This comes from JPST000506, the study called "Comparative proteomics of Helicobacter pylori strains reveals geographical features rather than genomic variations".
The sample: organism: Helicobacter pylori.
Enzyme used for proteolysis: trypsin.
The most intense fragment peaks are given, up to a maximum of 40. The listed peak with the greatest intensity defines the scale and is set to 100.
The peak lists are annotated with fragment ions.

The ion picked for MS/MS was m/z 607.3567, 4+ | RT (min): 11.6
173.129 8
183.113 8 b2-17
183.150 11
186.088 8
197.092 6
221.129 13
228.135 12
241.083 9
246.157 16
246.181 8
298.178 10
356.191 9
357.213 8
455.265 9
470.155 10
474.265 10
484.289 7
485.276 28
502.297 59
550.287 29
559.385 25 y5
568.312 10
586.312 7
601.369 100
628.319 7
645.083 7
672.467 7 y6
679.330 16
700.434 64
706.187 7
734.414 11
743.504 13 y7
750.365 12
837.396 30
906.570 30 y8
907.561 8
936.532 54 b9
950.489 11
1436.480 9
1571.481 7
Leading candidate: KAHQSLSAIPLSSSLYAIISVLK, 30% or KAHQSLSAIPISSSLYAIISVLK, 30%
These differ only by I and L, which have the same mass.
Measured neutral mass: 2425.398 Da